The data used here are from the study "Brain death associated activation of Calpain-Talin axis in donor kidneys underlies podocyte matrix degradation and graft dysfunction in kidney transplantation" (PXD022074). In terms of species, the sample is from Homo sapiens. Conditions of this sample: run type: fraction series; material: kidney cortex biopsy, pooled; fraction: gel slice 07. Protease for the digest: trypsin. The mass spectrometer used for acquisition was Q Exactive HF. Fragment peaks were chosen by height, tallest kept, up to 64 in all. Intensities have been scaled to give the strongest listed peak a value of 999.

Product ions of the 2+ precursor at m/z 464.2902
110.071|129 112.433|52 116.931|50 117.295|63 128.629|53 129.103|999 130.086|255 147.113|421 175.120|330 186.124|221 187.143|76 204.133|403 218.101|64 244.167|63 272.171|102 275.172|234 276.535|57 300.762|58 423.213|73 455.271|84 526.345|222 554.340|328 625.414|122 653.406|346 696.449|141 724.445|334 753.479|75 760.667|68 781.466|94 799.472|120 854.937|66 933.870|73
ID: ARVQVVAGK (secure)
Mods: none | Theoretical neutral mass: 926.5661 Da | Mass error: -0.3 ppm | Explained intensity: 73% | Cleavages seen: 5 of 8 | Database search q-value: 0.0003 | From protein: Kininogen-1 (KNG1, P01042) | Position in protein: 307-315 | Taxon: Homo sapiens | Measured neutral mass: 926.566 Da | Residues the ladder does not order: A1-Q4
Labelled peaks:
y_1-H2O 129.103
y_1-NH3 130.086
y_1 147.113
y_2-H2O 186.124
y_2 204.133
y_3 275.172
b_4 455.271
a_5 526.345
b_5 554.340
a_6 625.414
b_6 653.406
a_7 696.449
b_7 724.445
b_8 781.466